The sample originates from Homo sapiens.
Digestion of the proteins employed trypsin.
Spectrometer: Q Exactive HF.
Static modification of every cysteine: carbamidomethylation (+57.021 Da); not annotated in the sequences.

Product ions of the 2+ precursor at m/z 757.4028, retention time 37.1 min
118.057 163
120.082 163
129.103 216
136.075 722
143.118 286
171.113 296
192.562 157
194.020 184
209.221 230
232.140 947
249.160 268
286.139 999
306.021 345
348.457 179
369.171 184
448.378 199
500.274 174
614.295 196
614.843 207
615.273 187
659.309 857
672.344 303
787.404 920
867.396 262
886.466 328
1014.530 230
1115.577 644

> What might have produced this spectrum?
GIDLTQVKGTGPDGR
Certainty: 99%

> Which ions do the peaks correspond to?
286.139 (b3), 232.140 (y2), 787.404 (y8), 659.309 (y7), 1115.577 (y11), 886.466 (y9), 672.344 (y13(2+)), 171.113 (b2), 143.118 (a2), 1014.530 (y10), 614.843 (y12(2+)), 500.274 (b5)

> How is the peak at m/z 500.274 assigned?
That's b5 at m/z 500.274, in other words the first 5 residues (GIDLT), charge 1+.

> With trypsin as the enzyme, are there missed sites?
Cleavage was missed after K8, for a total of 1.